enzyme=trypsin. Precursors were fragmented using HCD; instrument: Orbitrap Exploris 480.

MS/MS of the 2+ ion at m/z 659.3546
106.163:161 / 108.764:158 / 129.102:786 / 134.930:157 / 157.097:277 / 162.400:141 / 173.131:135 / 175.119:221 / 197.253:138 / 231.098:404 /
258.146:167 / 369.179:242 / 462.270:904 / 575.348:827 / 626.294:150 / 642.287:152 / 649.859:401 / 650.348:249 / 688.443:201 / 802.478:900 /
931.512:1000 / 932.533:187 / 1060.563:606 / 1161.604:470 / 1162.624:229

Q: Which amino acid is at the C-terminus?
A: Arginine, R.

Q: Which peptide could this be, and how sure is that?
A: GVTEENLLSTVR
Conf.: 99%

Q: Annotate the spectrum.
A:
175.119  y(1)
462.270  y(4)
575.348  y(5)
688.443  y(6)
802.478  y(7)
931.512  y(8)
1060.563  y(9)
1161.604  y(10)
157.097  b(2)
258.146  b(3)
369.179  b(4)-H2O
129.102  a(2)
650.348  prec-H2O 2+
231.098  internal TE

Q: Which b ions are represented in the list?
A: b2 and b3.

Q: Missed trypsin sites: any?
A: It has none.

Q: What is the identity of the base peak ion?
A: The ion observed at m/z 931.512 is y(8). It represents the last 8 residues (ENLLSTVR), charge 1+.

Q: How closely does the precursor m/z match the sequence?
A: The error is +0.8 ppm relative to the theoretical m/z of 659.3541.